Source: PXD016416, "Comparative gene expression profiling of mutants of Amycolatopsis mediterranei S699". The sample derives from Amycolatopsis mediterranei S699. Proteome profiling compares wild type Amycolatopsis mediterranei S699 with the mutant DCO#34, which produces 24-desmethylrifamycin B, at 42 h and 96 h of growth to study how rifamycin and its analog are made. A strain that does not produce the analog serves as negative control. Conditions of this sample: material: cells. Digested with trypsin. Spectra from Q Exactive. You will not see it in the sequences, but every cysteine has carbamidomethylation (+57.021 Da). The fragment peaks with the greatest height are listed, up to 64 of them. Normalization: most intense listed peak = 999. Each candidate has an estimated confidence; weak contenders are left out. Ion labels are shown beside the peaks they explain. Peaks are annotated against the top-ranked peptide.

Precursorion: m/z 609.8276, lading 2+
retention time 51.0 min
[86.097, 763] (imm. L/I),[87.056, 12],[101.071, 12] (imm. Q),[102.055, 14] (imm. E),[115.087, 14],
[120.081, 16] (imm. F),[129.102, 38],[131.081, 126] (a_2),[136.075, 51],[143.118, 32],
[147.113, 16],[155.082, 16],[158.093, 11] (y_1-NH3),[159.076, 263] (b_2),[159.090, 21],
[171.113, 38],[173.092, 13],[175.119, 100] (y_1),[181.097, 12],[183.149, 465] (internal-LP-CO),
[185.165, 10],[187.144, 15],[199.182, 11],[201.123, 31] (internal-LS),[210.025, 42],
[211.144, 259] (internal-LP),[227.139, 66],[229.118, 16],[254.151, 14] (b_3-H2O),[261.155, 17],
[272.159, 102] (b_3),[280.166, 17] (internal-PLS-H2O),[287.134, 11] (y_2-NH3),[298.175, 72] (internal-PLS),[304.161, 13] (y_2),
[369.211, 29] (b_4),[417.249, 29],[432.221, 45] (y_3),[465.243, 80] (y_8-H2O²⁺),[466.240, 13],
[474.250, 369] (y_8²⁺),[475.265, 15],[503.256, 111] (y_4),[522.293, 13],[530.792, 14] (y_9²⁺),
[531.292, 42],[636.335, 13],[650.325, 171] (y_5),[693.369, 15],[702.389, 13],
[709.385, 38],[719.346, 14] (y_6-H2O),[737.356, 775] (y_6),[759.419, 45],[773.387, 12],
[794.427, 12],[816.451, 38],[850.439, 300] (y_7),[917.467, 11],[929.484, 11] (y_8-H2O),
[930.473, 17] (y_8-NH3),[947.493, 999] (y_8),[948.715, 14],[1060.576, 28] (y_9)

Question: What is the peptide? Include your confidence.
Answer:
#1 SALPLSFAQER 99%

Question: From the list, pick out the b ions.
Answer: b2, b3 and b4.

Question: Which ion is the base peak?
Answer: At m/z 947.493 the ion is y_8, which denotes the last 8 residues (PLSFAQER), charge 1+.

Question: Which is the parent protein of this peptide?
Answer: Condensation domain-containing protein involved in non-ribosomal peptide synthesis (RAM_31965, A0A9R0P1Z3), residues 38 to 48.